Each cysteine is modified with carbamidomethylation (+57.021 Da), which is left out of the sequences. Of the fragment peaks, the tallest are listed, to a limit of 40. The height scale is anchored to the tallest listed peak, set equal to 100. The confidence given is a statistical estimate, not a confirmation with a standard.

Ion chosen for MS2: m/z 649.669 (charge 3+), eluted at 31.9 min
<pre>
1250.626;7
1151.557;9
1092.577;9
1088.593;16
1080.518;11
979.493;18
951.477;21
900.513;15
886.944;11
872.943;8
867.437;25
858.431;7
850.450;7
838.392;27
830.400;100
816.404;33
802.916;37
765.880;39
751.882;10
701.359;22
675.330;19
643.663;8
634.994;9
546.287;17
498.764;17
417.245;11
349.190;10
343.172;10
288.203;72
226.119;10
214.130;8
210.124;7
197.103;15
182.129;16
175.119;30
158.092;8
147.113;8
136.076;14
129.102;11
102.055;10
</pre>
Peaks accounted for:
- 102.06: E immonium
- 136.08: Y immonium
- 158.09: y1-NH3+
- 175.12: y1+
- 197.10: b2-NH3+
- 214.13: b2+
- 288.20: y2+
- 343.17: b3+
- 349.19: b6++
- 417.25: y3+
- 498.76: b9++
- 546.29: y4+
- 643.66: precursor-H2O+++
- 675.33: y5+
- 701.36: b12++
- 765.88: b13++
- 802.92: y13++
- 830.40: b14++
- 838.39: y6+
- 850.45: b8-NH3+
- 858.43: y14-H2O++
- 867.44: y14++
- 886.94: b15++
- 951.48: y7+
- 979.49: b9-NH3+
- 1080.52: y8+
- 1092.58: b10-NH3+
- 1151.56: y9+
- 1250.63: y10+
Top hit: GREPTRVAELYEEELR
Posterior probability: 0.99
Modified residues: none; Elemental formula: C83H135N25O29; Cleavages seen: 12 of 15; Residues the ladder does not order: G1-R2, P4-R6

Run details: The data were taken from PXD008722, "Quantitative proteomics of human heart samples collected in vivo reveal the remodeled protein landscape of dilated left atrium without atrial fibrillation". Taxonomy: Homo sapiens. Conditions of this sample: material: right atrium biopsy; clinical group: mitral valve regurgitation; fraction: 8. Proteins were digested with trypsin. Acquired on Q Exactive with HCD.